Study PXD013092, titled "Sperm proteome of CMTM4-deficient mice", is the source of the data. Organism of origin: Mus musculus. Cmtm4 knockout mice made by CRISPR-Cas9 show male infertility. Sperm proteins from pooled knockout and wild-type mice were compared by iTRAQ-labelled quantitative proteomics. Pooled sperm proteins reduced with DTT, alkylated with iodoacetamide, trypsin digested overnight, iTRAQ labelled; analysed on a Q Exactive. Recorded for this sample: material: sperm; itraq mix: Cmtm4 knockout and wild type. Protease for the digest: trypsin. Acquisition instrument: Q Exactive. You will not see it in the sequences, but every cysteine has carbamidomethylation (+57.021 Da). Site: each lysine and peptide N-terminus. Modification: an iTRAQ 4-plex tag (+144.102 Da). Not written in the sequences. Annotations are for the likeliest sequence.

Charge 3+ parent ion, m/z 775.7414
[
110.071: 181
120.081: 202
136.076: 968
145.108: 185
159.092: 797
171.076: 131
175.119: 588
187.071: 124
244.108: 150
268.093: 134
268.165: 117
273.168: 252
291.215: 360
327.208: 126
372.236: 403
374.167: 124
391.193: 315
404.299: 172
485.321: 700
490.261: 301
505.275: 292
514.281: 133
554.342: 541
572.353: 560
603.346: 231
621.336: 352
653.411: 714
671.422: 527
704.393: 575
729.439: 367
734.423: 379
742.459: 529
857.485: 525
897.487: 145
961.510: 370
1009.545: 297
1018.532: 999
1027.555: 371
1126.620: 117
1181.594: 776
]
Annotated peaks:
175.119,y1
391.193,y3
490.261,y4
603.346,y5
704.393,y6
961.510,y8
1018.532,y9
1181.594,y10
273.168,b1
372.236,b2
485.321,b3
572.353,b4
671.422,b5
742.459,b6
857.485,b7
374.167,y3-NH3
554.342,b4-H2O
653.411,b5-H2O
1027.555,b9-H2O
1126.620,b10-H2O
187.071,AD internal
244.108,GW internal
136.076,Imm-Y
159.092,Imm-W
145.108,tag ion
Rank 1: QVLSVADTSVYGWATLVSER
Estimated confidence: confident
Chemical formula: C101[13C]3H165N26[15N]O33
Calculated monoisotopic mass: 2324.2134 Da
Precursor mass error: -4.7 ppm
Source protein: Nuclear pore membrane glycoprotein 210-like (Nup210l, Q9D2F7)
Location: 1656-1675
Precursor neutral mass: 2324.202 Da
Residues whose order the peaks leave open: T8-V10, W13-A14, S18-E19